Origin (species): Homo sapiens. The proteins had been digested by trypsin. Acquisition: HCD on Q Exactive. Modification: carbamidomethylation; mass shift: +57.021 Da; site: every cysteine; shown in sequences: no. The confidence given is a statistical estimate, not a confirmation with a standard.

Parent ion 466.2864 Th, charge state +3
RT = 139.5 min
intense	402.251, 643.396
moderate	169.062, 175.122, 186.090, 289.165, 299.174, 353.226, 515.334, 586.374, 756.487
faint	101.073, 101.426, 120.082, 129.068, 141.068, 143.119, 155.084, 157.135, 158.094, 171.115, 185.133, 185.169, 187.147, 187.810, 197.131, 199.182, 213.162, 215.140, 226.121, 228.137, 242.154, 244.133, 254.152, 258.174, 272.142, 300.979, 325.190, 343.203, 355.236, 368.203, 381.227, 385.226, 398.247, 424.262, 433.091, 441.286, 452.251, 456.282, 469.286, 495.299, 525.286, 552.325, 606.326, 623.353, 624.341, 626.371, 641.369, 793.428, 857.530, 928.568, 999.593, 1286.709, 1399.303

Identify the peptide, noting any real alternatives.
ANLVAATLGAILNR
Estimated confidence: very high, 99%
Runners-up: none

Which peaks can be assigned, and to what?
internal GA-CO (101.07); internal GA (129.07); internal VA-CO (143.12); internal AI-CO (157.14); a2+ (158.09); b2-NH3+ (169.06); internal VA (171.12); y1+ (175.12); internal AI (185.13); internal LV-CO (185.17); b2+ (186.09); internal TL-CO (187.15); internal TL-H2O (197.13); internal LV (213.16); internal TL (215.14); internal AAT-H2O (226.12); internal NL (228.14); internal VAA (242.15); internal AAT (244.13); y4++ (258.17); y2-NH3+ (272.14); y2+ (289.17); b3+ (299.17); internal VAAT (343.20); internal LVAA (355.24); y3-NH3+ (385.23); b4+ (398.25); y3+ (402.25); a5+ (441.29); b5-NH3+ (452.25); y9-NH3++ (456.28); b5+ (469.29); y4+ (515.33); y5+ (586.37); b7-H2O+ (623.35); b7-NH3+ (624.34); y6-NH3+ (626.37); b7+ (641.37); y6+ (643.40); y7+ (756.49); y8+ (857.53); y9+ (928.57); y10+ (999.59)

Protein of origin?
Hexokinase-1 (HK1, P19367), residues 383 to 396.